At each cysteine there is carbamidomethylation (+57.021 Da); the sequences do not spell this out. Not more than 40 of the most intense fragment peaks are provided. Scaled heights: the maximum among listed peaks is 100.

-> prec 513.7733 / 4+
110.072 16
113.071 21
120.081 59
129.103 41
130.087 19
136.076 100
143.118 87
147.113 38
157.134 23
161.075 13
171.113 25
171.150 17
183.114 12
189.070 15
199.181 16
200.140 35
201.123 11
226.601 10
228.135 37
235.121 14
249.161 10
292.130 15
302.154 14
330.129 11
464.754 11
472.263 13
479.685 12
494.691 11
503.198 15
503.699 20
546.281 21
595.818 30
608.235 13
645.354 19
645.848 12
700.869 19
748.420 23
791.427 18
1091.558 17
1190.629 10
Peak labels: 147.113 [y1 +K]; 748.420 [y6]; 1091.558 [y9 +DDI]; 546.281 [y9++]; 1190.629 [y10 +V]; 595.818 [y10++]; 645.354 [y11++ +V]; 171.113 [b2 +AV]; 228.135 [b3 +G]; 472.263 [b5 +ML]; 129.103 [y1-H2O]; 130.087 [y1-NH3]; 700.869 [y12-NH3++]; 143.118 [a2]; 200.140 [a3]; 161.075 [int. GM-CO]; 189.070 [int. GM]; 292.130 [int. YQ]; 302.154 [int. GML]; 330.129 [int. VDD]; 136.076 [imm(Y)]
Top hit: AVGMLYQVVDDITEDKKK
Confidence: strong, 90%
Monoisotopic mass: 2051.0609 Da
Explained intensity: 65%
Order not fixed by the main ion series: A1-V2, M4-L5, Y6-Q7, D10-I12, T13-K17

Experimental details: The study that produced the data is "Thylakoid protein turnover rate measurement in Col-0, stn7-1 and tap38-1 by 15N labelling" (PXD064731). The sample was obtained from Arabidopsis thaliana. Recorded for this sample: strain: Col-0; genotype: wild type; treatment: 15N metabolic labelling. The proteins were cleaved with trypsin. For these measurements the instrument was Orbitrap Exploris 240 and fragmentation was done by HCD.